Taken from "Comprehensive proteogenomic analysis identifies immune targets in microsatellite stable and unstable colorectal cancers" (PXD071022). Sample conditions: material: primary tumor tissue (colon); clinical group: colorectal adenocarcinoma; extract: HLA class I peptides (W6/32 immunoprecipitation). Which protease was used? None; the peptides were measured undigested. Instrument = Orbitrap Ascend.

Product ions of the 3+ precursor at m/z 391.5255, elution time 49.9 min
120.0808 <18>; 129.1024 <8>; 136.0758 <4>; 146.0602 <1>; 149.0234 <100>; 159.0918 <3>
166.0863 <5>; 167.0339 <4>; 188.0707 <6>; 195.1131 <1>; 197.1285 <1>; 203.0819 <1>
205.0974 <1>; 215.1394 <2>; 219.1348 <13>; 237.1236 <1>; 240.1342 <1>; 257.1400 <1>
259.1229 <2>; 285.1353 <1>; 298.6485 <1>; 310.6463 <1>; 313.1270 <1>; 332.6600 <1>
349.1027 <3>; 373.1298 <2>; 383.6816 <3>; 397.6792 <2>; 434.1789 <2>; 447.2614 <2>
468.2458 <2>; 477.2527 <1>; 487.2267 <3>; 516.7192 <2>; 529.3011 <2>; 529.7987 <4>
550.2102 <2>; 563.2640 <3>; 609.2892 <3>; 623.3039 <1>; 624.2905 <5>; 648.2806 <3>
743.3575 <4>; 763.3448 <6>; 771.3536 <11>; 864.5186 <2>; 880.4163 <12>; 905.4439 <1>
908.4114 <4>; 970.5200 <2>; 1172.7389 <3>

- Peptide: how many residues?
  It has 9 residues.

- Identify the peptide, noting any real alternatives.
  RSQDHFHVF
Assignment confidence: near certain
Also possible: -

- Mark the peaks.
  120.0808 = imm(F), 166.0863 = y1, 487.2267 = b4, 624.2905 = b5, 743.3575 = a6, 771.3536 = b6, 880.4163 = a7, 908.4114 = b7

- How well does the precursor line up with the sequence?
  Against the calculated m/z of 391.5247, the error is +2.0 ppm.